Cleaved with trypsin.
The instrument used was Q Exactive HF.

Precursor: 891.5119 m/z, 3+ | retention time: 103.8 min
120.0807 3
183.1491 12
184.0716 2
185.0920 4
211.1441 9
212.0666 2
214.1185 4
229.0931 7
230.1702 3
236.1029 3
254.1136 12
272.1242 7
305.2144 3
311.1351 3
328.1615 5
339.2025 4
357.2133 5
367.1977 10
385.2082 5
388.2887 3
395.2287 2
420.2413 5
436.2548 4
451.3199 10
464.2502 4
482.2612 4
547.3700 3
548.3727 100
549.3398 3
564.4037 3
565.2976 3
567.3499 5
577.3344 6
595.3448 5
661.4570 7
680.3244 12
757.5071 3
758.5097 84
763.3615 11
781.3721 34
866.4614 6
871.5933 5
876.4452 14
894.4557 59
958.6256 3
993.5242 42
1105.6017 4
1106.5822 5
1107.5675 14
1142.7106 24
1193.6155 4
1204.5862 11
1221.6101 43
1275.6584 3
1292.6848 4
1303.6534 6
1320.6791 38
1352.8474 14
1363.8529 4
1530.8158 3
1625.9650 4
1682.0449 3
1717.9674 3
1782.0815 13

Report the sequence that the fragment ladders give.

Precursor m/z 891.5119, charge 3+, neutral mass 2671.514 Da.

y ladder as read from the C-terminus, with water plus a proton (19.018) as the base:
y1 451.3199: +432.3021 = K(+304.21)
y2 548.3727: +97.0528 = P
y3 661.4570: +113.0843 = L/I
y4 758.5097: +97.0527 = P
y5 871.5933: +113.0836 = L/I
y6 958.6256: +87.0323 = S
y8 1142.7106: +184.0850 = perhaps P + S (order unknown)
y10 1352.8474: +210.1368 = perhaps L/I + P (order unknown)
Going from the last y ion to the whole peptide (MH+): 1319.67 = a gap that this step does not resolve

Reading the b ions from the N-terminus, with a proton (1.007) as the start:
b1 436.2548: +435.2475 = M with the terminal +304.21
b2 565.2976: +129.0428 = E
b3 680.3244: +115.0268 = D
b4 781.3721: +101.0477 = T
b5 894.4557: +113.0836 = L/I
b6 993.5242: +99.0685 = V
b7 1107.5675: +114.0433 = N
b8 1221.6101: +114.0426 = N
b9 1320.6791: +99.0690 = V
b11 1530.8158: +210.1367 = perhaps L/I + P (order unknown)

Putting the steps together: (+304.21)-MEDTLVNNV[210.1367 Da][184.0850 Da]SLPLPK(+304.21). This is not a full sequence. Leu and Ile weigh the same, so both are written L.

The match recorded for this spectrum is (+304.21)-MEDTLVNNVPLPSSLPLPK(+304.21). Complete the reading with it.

PL accounts for the 210.1367 gap (calc. 210.137).
PS accounts for the 184.0850 gap (calc. 184.085).
The peptide's calculated mass is 2671.512 Da.

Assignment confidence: high
Fragment assignments: y1 (451.3199), y2 (548.3727), y3 (661.4570), y4 (758.5097), y5 (871.5933), y6 (958.6256), y8 (1142.7106), y10 (1352.8474), b1 (436.2548), b2 (565.2976), b3 (680.3244), b4 (781.3721), b5 (894.4557), b6 (993.5242), b7 (1107.5675), b8 (1221.6101), b9 (1320.6791), b11 (1530.8158), b4-H2O (763.3615), b5-H2O (876.4452), b8-NH3 (1204.5862), b9-NH3 (1303.6534), a5 (866.4614), a8 (1193.6155), a9 (1292.6848), internal-PL-CO (183.1491), internal-PS (185.0920), internal-PL (211.1441), internal-VN (214.1185), internal-NN (229.0931), internal-PSS-H2O (254.1136), internal-PSS (272.1242), internal-VNN (328.1615), internal-LPSS (385.2082), internal-PLPS (395.2287), internal-PLPSS (482.2612), internal-PLPSSL (595.3448), whole tag (305.2144)